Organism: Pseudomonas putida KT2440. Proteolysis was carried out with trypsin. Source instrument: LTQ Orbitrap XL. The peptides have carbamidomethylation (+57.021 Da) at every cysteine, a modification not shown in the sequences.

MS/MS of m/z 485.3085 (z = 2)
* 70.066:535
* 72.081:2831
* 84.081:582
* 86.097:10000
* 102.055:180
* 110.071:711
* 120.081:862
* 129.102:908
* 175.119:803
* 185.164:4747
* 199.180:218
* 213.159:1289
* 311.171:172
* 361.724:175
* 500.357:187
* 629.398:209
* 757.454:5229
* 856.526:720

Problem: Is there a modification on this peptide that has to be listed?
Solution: Modifications to report: none.

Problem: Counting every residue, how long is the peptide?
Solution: Its length is 9 residues.

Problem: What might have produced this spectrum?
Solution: IVGAEVLLR
Confidence: firm

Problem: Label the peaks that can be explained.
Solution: 175.119 is y(1) +R, 500.357 is y(4) +VLL, 629.398 is y(5) +E, 757.454 is y(7) +GA, 856.526 is y(8) +V, 213.159 is b(2) +IV, 185.164 is a(2), 72.081 is Imm-V, 86.097 is Imm-L/I, 102.055 is Imm-E

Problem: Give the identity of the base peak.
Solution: m/z 86.097 is due to Imm-L/I, that is, the immonium ion of leucine or isoleucine.

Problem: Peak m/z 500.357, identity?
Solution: The signal at m/z 500.357 corresponds to y(4), namely the last 4 residues (VLLR), charge 1+.